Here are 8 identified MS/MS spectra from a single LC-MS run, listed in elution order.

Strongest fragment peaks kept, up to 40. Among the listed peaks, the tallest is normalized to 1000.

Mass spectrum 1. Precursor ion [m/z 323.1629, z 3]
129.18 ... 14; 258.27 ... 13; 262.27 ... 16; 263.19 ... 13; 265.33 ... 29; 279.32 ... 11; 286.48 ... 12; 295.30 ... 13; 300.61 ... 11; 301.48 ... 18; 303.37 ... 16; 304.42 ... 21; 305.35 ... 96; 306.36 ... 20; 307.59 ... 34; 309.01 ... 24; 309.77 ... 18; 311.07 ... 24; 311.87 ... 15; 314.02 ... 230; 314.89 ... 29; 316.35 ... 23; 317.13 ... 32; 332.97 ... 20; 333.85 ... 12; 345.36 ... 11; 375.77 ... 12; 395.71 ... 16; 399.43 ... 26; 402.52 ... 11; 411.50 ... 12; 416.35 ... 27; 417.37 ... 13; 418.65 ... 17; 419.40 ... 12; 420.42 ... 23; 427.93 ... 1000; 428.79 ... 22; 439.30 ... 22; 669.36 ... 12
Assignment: IGKDDYEK
Chance of being right: 98%
Peak identities:
129.18 ... 14 (?); 258.27 ... 13 (?); 262.27 ... 16 (?); 263.19 ... 13 (?); 265.33 ... 29 (b5 2+); 279.32 ... 11 (?); 286.48 ... 12 (?); 295.30 ... 13 (?); 300.61 ... 11 (?); 301.48 ... 18 (?); 303.37 ... 16 (?); 304.42 ... 21 (?); 305.35 ... 96 (?); 306.36 ... 20 (?); 307.59 ... 34 (?); 309.01 ... 24 (?); 309.77 ... 18 (?); 311.07 ... 24 (?); 311.87 ... 15 (?); 314.02 ... 230 (?); 314.89 ... 29 (?); 316.35 ... 23 (?); 317.13 ... 32 (?); 332.97 ... 20 (?); 333.85 ... 12 (?); 345.36 ... 11 (?); 375.77 ... 12 (?); 395.71 ... 16 (?); 399.43 ... 26 (y6 2+); 402.52 ... 11 (?); 411.50 ... 12 (?); 416.35 ... 27 (?); 417.37 ... 13 (?); 418.65 ... 17 (?); 419.40 ... 12 (?); 420.42 ... 23 (?); 427.93 ... 1000 (y7 2+); 428.79 ... 22 (?); 439.30 ... 22 (y3); 669.36 ... 12 (?)

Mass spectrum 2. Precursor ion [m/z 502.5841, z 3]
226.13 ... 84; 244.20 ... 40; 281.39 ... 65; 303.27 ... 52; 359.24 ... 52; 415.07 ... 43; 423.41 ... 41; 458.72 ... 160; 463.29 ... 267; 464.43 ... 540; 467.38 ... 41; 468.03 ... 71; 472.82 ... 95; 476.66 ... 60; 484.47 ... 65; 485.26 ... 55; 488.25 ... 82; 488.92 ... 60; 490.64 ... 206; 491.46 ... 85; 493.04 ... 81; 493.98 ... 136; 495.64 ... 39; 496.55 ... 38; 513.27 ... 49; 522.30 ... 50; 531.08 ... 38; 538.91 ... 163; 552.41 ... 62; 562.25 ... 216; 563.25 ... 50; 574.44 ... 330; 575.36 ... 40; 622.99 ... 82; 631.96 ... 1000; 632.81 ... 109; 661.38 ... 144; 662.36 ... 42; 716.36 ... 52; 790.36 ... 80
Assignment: DKDATGKEVVC[+57.0215]GAR
Chance of being right: 99%
Peak identities:
226.13 ... 84 (b2-H2O); 244.20 ... 40 (b2); 281.39 ... 65 (?); 303.27 ... 52 (y3); 359.24 ... 52 (b3); 415.07 ... 43 (?); 423.41 ... 41 (b8 2+); 458.72 ... 160 (?); 463.29 ... 267 (y4); 464.43 ... 540 (?); 467.38 ... 41 (?); 468.03 ... 71 (?); 472.82 ... 95 (b9 2+); 476.66 ... 60 (?); 484.47 ... 65 (?); 485.26 ... 55 (?); 488.25 ... 82 (y9 2+); 488.92 ... 60 (?); 490.64 ... 206 (?); 491.46 ... 85 (?); 493.04 ... 81 (?); 493.98 ... 136 (?); 495.64 ... 39 (?); 496.55 ... 38 (?); 513.27 ... 49 (?); 522.30 ... 50 (b10 2+); 531.08 ... 38 (?); 538.91 ... 163 (y10 2+); 552.41 ... 62 (?); 562.25 ... 216 (y5); 563.25 ... 50 (y5 iso1); 574.44 ... 330 (y11 2+); 575.36 ... 40 (?); 622.99 ... 82 (y12-H2O 2+); 631.96 ... 1000 (y12 2+); 632.81 ... 109 (?); 661.38 ... 144 (y6); 662.36 ... 42 (y6 iso1); 716.36 ... 52 (b7); 790.36 ... 80 (y7)

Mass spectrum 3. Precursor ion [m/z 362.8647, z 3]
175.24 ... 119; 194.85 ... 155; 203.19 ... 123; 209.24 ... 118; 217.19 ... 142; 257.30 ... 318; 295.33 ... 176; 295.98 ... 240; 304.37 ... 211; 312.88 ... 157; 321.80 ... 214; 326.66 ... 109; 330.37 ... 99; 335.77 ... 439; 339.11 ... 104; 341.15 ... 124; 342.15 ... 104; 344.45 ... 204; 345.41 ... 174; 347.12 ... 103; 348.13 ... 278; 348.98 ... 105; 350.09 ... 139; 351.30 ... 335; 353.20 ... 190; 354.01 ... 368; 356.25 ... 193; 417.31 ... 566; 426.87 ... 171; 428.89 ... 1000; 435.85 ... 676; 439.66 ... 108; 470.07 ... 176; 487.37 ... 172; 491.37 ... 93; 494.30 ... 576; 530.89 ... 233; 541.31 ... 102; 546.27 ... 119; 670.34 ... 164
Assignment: SEKPVEIER
Chance of being right: 99%
Peak identities:
175.24 ... 119 (y1); 194.85 ... 155 (?); 203.19 ... 123 (?); 209.24 ... 118 (?); 217.19 ... 142 (b2); 257.30 ... 318 (?); 295.33 ... 176 (?); 295.98 ... 240 (?); 304.37 ... 211 (y2); 312.88 ... 157 (?); 321.80 ... 214 (?); 326.66 ... 109 (?); 330.37 ... 99 (?); 335.77 ... 439 (b6 2+); 339.11 ... 104 (?); 341.15 ... 124 (?); 342.15 ... 104 (?); 344.45 ... 204 (?); 345.41 ... 174 (?); 347.12 ... 103 (?); 348.13 ... 278 (?); 348.98 ... 105 (?); 350.09 ... 139 (?); 351.30 ... 335 (?); 353.20 ... 190 (?); 354.01 ... 368 (?); 356.25 ... 193 (?); 417.31 ... 566 (y3); 426.87 ... 171 (?); 428.89 ... 1000 (?); 435.85 ... 676 (y7 2+); 439.66 ... 108 (?); 470.07 ... 176 (?); 487.37 ... 172 (?); 491.37 ... 93 (?); 494.30 ... 576 (?); 530.89 ... 233 (?); 541.31 ... 102 (b5); 546.27 ... 119 (y4); 670.34 ... 164 (b6)

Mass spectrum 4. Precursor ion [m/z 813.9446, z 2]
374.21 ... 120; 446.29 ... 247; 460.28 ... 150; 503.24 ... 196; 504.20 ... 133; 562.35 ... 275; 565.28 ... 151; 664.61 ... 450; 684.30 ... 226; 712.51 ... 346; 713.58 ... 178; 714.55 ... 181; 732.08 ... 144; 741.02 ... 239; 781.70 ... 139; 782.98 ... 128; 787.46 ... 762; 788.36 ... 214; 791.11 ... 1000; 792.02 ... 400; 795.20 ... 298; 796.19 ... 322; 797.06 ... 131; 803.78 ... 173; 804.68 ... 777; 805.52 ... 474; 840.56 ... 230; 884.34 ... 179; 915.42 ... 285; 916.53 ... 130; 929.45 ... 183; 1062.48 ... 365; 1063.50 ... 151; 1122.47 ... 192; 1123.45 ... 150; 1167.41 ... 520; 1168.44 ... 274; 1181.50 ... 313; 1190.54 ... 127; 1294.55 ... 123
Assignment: LSVHQFKPEDISVK
Chance of being right: 99%
Peak identities:
374.21 ... 120 (?); 446.29 ... 247 (y4); 460.28 ... 150 (?); 503.24 ... 196 (?); 504.20 ... 133 (?); 562.35 ... 275 (?); 565.28 ... 151 (b5); 664.61 ... 450 (y11 2+); 684.30 ... 226 (a6); 712.51 ... 346 (b6); 713.58 ... 178 (b6 iso1); 714.55 ... 181 (?); 732.08 ... 144 (?); 741.02 ... 239 (b13 2+); 781.70 ... 139 (?); 782.98 ... 128 (?); 787.46 ... 762 (y7); 788.36 ... 214 (y7 iso1); 791.11 ... 1000 (?); 792.02 ... 400 (?); 795.20 ... 298 (?); 796.19 ... 322 (?); 797.06 ... 131 (?); 803.78 ... 173 (?); 804.68 ... 777 (precursor-H2O 2+); 805.52 ... 474 (?); 840.56 ... 230 (b7); 884.34 ... 179 (?); 915.42 ... 285 (y8); 916.53 ... 130 (y8 iso1); 929.45 ... 183 (?); 1062.48 ... 365 (y9); 1063.50 ... 151 (y9 iso1); 1122.47 ... 192 (?); 1123.45 ... 150 (?); 1167.41 ... 520 (?); 1168.44 ... 274 (?); 1181.50 ... 313 (b10); 1190.54 ... 127 (y10); 1294.55 ... 123 (b11)

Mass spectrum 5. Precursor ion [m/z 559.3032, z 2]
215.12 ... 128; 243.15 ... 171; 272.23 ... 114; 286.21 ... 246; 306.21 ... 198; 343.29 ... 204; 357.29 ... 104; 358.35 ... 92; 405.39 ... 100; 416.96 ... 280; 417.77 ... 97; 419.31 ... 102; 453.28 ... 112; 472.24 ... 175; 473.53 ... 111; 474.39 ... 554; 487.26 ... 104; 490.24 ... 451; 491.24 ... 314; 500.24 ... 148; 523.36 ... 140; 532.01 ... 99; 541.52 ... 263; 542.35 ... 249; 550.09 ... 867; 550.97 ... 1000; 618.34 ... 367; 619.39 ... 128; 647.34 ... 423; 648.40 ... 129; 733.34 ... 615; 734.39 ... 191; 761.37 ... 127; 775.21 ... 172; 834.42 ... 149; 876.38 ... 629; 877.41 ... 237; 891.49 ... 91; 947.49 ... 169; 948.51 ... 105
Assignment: GLDVDKFAPR
Chance of being right: 99%
Peak identities:
215.12 ... 128 (?); 243.15 ... 171 (?); 272.23 ... 114 (y2); 286.21 ... 246 (b3); 306.21 ... 198 (?); 343.29 ... 204 (y3); 357.29 ... 104 (a4); 358.35 ... 92 (?); 405.39 ... 100 (?); 416.96 ... 280 (y7 2+); 417.77 ... 97 (?); 419.31 ... 102 (?); 453.28 ... 112 (?); 472.24 ... 175 (?); 473.53 ... 111 (?); 474.39 ... 554 (y8 2+); 487.26 ... 104 (?); 490.24 ... 451 (y4); 491.24 ... 314 (?); 500.24 ... 148 (b5); 523.36 ... 140 (?); 532.01 ... 99 (?); 541.52 ... 263 (?); 542.35 ... 249 (?); 550.09 ... 867 (precursor-H2O 2+); 550.97 ... 1000 (?); 618.34 ... 367 (y5); 619.39 ... 128 (y5 iso1); 647.34 ... 423 (?); 648.40 ... 129 (?); 733.34 ... 615 (y6); 734.39 ... 191 (y6 iso1); 761.37 ... 127 (?); 775.21 ... 172 (?); 834.42 ... 149 (?); 876.38 ... 629 (?); 877.41 ... 237 (?); 891.49 ... 91 (?); 947.49 ... 169 (y8); 948.51 ... 105 (y8 iso1)

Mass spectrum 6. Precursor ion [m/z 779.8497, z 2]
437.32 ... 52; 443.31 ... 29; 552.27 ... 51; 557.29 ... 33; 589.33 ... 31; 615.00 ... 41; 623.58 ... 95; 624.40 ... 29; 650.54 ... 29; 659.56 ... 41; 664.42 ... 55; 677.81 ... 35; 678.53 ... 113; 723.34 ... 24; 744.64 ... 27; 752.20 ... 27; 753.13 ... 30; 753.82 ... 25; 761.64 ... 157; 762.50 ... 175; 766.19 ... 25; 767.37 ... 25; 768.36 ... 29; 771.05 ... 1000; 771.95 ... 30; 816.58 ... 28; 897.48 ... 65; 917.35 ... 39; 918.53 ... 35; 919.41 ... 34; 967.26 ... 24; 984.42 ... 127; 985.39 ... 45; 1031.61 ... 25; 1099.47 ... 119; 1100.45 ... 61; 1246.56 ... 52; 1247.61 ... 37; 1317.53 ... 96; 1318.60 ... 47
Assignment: QLAFDSNC[+57.0215]ADYVR
Chance of being right: 99%
Peak identities:
437.32 ... 52 (y3); 443.31 ... 29 (b4-NH3); 552.27 ... 51 (y4); 557.29 ... 33 (b5-H2O); 589.33 ... 31 (?); 615.00 ... 41 (?); 623.58 ... 95 (y10 2+ or y5); 624.40 ... 29 (?); 650.54 ... 29 (?); 659.56 ... 41 (?); 664.42 ... 55 (?); 677.81 ... 35 (?); 678.53 ... 113 (?); 723.34 ... 24 (?); 744.64 ... 27 (?); 752.20 ... 27 (?); 753.13 ... 30 (?); 753.82 ... 25 (?); 761.64 ... 157 (?); 762.50 ... 175 (?); 766.19 ... 25 (?); 767.37 ... 25 (?); 768.36 ... 29 (?); 771.05 ... 1000 (precursor-H2O 2+); 771.95 ... 30 (?); 816.58 ... 28 (?); 897.48 ... 65 (y7); 917.35 ... 39 (?); 918.53 ... 35 (?); 919.41 ... 34 (?); 967.26 ... 24 (?); 984.42 ... 127 (y8); 985.39 ... 45 (y8 iso1); 1031.61 ... 25 (?); 1099.47 ... 119 (y9); 1100.45 ... 61 (y9 iso1); 1246.56 ... 52 (y10); 1247.61 ... 37 (y10 iso1); 1317.53 ... 96 (y11); 1318.60 ... 47 (y11 iso1)

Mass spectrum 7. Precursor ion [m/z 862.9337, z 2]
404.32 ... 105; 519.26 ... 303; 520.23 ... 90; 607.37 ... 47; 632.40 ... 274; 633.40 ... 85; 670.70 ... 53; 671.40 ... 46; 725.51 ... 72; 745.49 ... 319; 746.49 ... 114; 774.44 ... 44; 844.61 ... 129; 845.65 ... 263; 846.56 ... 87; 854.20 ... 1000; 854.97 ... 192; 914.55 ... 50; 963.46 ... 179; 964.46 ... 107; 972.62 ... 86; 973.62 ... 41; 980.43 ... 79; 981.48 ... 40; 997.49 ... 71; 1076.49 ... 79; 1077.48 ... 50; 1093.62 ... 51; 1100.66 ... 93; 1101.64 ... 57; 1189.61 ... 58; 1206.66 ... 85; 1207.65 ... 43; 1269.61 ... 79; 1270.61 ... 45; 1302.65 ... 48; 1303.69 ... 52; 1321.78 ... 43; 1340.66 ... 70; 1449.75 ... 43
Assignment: QFFSDQQVLLDTQR
Chance of being right: 99%
Peak identities:
404.32 ... 105 (y3); 519.26 ... 303 (y4); 520.23 ... 90 (y4 iso1); 607.37 ... 47 (b5-H2O); 632.40 ... 274 (y5); 633.40 ... 85 (y5 iso1); 670.70 ... 53 (?); 671.40 ... 46 (?); 725.51 ... 72 (?); 745.49 ... 319 (y6); 746.49 ... 114 (y6 iso1); 774.44 ... 44 (?); 844.61 ... 129 (y7); 845.65 ... 263 (?); 846.56 ... 87 (?); 854.20 ... 1000 (precursor-H2O 2+); 854.97 ... 192 (?); 914.55 ... 50 (?); 963.46 ... 179 (b8-NH3); 964.46 ... 107 (b8-NH3 iso1); 972.62 ... 86 (y8); 973.62 ... 41 (y8 iso1); 980.43 ... 79 (b8); 981.48 ... 40 (b8 iso1); 997.49 ... 71 (?); 1076.49 ... 79 (b9-NH3); 1077.48 ... 50 (b9-NH3 iso1); 1093.62 ... 51 (b9); 1100.66 ... 93 (y9); 1101.64 ... 57 (y9 iso1); 1189.61 ... 58 (b10-NH3); 1206.66 ... 85 (b10); 1207.65 ... 43 (b10 iso1); 1269.61 ... 79 (?); 1270.61 ... 45 (?); 1302.65 ... 48 (y11); 1303.69 ... 52 (b11-H2O); 1321.78 ... 43 (b11); 1340.66 ... 70 (?); 1449.75 ... 43 (y12)

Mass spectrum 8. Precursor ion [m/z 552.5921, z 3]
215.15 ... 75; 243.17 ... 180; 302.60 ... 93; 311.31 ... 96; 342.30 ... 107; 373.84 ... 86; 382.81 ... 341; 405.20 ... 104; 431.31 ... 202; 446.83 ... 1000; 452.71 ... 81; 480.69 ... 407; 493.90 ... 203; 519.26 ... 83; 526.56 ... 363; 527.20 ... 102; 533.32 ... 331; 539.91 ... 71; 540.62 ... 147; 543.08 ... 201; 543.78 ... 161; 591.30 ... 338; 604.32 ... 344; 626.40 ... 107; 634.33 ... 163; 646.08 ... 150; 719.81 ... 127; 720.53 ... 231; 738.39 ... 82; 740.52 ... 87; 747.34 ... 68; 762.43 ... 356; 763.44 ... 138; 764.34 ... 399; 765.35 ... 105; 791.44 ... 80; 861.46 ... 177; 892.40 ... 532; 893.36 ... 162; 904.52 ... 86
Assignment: QYQALC[+57.0215]PGFWTER
Chance of being right: 99%
Peak identities:
215.15 ... 75 (?); 243.17 ... 180 (?); 302.60 ... 93 (?); 311.31 ... 96 (?); 342.30 ... 107 (?); 373.84 ... 86 (b6-H2O 2+); 382.81 ... 341 (b6 2+); 405.20 ... 104 (y3); 431.31 ... 202 (b7 2+); 446.83 ... 1000 (y7 2+); 452.71 ... 81 (?); 480.69 ... 407 (?); 493.90 ... 203 (?); 519.26 ... 83 (?); 526.56 ... 363 (y8 2+); 527.20 ... 102 (?); 533.32 ... 331 (b9 2+); 539.91 ... 71 (?); 540.62 ... 147 (?); 543.08 ... 201 (?); 543.78 ... 161 (?); 591.30 ... 338 (y4); 604.32 ... 344 (b5); 626.40 ... 107 (b10 2+); 634.33 ... 163 (?); 646.08 ... 150 (?); 719.81 ... 127 (?); 720.53 ... 231 (?); 738.39 ... 82 (y5); 740.52 ... 87 (?); 747.34 ... 68 (b6-NH3); 762.43 ... 356 (?); 763.44 ... 138 (?); 764.34 ... 399 (b6 or y12 2+); 765.35 ... 105 (?); 791.44 ... 80 (?); 861.46 ... 177 (b7); 892.40 ... 532 (y7); 893.36 ... 162 (y7 iso1); 904.52 ... 86 (?)

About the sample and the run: The sample is from Magallana gigas. Sample details: material: gill mitochondria; extract: phosphoprotein-enriched mitochondrial proteins. The proteins had been digested by trypsin. Fragmentation was carried out by CID. Expect fragment mass errors of up to 0.5 m/z.